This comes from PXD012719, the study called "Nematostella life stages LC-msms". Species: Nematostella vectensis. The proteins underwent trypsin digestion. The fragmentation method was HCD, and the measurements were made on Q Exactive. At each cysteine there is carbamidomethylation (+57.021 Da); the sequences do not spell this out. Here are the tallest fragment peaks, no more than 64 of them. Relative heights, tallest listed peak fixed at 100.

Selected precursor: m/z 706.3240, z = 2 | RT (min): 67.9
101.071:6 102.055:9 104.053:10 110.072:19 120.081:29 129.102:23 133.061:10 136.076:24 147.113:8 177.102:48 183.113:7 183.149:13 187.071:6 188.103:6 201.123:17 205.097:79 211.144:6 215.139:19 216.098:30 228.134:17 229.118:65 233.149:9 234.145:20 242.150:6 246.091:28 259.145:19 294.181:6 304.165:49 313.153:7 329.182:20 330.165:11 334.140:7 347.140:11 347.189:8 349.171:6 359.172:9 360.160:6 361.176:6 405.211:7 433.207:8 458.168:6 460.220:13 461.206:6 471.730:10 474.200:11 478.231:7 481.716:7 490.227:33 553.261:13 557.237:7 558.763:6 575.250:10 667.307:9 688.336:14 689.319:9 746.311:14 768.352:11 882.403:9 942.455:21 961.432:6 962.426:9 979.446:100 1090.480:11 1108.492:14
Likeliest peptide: GFVEPNTNGFDSK
P(correct): 90%
Not ruled out: nothing close
Modified residues: none; Elemental formula: C62H90N16O22; Theoretical neutral mass: 1410.6416 Da; Backbone bonds with an ion: 10 of 12; Observed mass: 1410.633 Da
Explained peaks:
y(9)+	979.446
b(2)+	205.097
int(VE)	229.118
b(3)+	304.165
a(2)+	177.102
y(9)++	490.227
int(NT)	216.098
immonium F	120.081
y(1)-H2O+	129.102
y(2)+	234.145
int(VE-CO)	201.123
y(10)+	1108.492
y(5)+	553.261
y(7)+	768.352
y(10)-H2O+	1090.480
y(9)-NH3+	962.426
immonium E	102.055
y(6)+	667.307
y(8)+	882.403
b(4)+	433.207
y(1)+	147.113
y(4)-H2O+	478.231
int(PNT)	313.153
a(4)+	405.211
y(9)-NH3++	481.716
y(9)-H2O+	961.432
y(3)+	349.171
int(NT-CO)	188.103